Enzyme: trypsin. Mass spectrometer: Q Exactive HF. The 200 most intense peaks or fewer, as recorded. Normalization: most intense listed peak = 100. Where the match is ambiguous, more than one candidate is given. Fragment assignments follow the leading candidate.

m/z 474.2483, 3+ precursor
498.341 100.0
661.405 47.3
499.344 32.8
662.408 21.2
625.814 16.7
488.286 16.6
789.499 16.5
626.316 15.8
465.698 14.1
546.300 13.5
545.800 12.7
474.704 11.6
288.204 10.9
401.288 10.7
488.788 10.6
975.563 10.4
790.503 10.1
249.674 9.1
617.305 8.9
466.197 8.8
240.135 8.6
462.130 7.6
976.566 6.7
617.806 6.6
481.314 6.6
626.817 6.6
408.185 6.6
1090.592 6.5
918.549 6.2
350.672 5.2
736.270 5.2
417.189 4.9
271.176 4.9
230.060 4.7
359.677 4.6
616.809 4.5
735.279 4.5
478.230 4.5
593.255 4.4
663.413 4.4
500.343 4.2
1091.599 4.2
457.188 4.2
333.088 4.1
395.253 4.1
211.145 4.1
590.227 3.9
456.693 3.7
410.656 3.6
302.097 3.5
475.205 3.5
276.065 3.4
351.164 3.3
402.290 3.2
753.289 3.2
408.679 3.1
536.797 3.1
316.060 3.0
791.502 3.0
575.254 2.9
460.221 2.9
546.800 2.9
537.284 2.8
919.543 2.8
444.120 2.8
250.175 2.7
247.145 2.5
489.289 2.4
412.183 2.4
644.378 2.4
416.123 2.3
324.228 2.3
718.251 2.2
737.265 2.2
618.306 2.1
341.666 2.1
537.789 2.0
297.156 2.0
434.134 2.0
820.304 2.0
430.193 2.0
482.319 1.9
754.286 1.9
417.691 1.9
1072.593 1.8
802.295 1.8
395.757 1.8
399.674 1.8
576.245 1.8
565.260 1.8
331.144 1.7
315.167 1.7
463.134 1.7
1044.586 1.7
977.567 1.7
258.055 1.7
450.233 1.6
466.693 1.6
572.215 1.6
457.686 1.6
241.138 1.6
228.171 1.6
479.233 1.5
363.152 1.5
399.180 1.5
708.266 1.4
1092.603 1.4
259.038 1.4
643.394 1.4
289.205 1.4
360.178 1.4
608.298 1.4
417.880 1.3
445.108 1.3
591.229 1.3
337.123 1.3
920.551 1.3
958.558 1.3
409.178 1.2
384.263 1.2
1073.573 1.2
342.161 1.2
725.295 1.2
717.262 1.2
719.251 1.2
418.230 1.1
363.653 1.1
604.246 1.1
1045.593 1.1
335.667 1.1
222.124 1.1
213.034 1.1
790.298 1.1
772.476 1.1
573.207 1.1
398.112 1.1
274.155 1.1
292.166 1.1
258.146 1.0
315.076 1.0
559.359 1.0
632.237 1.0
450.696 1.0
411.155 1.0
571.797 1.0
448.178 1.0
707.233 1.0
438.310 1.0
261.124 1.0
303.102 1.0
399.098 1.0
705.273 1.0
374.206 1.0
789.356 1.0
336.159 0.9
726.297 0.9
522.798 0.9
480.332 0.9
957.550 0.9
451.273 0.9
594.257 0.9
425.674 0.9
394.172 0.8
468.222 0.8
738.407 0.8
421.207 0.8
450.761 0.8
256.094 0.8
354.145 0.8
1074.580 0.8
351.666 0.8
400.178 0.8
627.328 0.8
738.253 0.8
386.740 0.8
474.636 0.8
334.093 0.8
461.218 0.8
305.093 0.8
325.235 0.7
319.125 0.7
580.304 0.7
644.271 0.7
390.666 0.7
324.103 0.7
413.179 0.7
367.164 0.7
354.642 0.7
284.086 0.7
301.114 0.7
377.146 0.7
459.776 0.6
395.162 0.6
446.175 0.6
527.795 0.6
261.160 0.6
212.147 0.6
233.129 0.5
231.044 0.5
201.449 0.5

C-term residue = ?
R = arginine.

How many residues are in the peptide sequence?
Residue count: 12.

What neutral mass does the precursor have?
(m/z − 1.00728) × 3 = 1419.723 Da.

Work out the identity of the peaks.
  288.204 y2 +LR
  401.288 y3 +I
  498.341 y4 +P
  249.674 y4^2
  661.405 y5 +Y
  789.499 y6 +K
  395.253 y6^2
  918.549 y7 +E
  459.776 y7^2
  975.563 y8 +G
  488.286 y8^2
  1090.592 y9 +N(+0.98)
  545.800 y9^2
  625.814 y10^2 +C(+57.02)
  331.144 b3 +GLC(+57.02)
  446.175 b4 +N(+0.98)
  632.237 b6 +GE
  271.176 y2-NH3
  384.263 y3-NH3
  480.332 y4-H2O
  481.314 y4-NH3
  644.378 y5-NH3
  772.476 y6-NH3
  386.740 y6-NH3^2
  957.550 y8-H2O
  1073.573 y9-NH3
  536.797 y9-H2O^2
  537.284 y9-NH3^2
  616.809 y10-H2O^2
  617.305 y10-NH3^2
  211.145 internal PI
  233.129 internal YP-CO
  240.135 internal EK-H2O
  258.146 internal EK
  261.124 internal YP
  276.065 internal C(+57.02)N(+0.98)
  284.086 internal N(+0.98)GE-H2O
  292.166 internal KY
  297.156 internal GEK-H2O
  302.097 internal N(+0.98)GE
  315.167 internal GEK
  324.228 internal PIL
  333.088 internal C(+57.02)N(+0.98)G
  374.206 internal YPI
  421.207 internal EKY
  430.193 internal N(+0.98)GEK
  462.130 internal C(+57.02)N(+0.98)GE
  478.230 internal GEKY
  212.147 internal PI+i
  241.138 internal EK-H2O+i
  250.175 y4^2+i
  289.205 y2+i
  303.102 internal N(+0.98)GE+i
  325.235 internal PIL+i
  334.093 internal C(+57.02)N(+0.98)G+i
  395.757 y6^2+i
  402.290 y3+i
  463.134 internal C(+57.02)N(+0.98)GE+i
  479.233 internal GEKY+i
  482.319 y4-NH3+i
  488.788 y8^2+i
  489.289 y8^2+2i
  499.344 y4+i
  500.343 y4+2i
  537.789 y9-NH3^2+i
  546.300 y9^2+i
  546.800 y9^2+2i
  617.806 y10-NH3^2+i
  618.306 y10-NH3^2+2i
  626.316 y10^2+i
  626.817 y10^2+2i
  662.408 y5+i
  663.413 y5+2i
  790.503 y6+i
  791.502 y6+2i
  976.566 y8+i
  977.567 y8+2i
  1074.580 y9-NH3+i
  1091.599 y9+i
  1092.603 y9+2i

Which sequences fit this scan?
#1 GLC(+57.02)N(+0.98)GEKYPILR (confidence 99%)

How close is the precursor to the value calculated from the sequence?
The computed m/z is 474.2466; the error is therefore +3.5 ppm.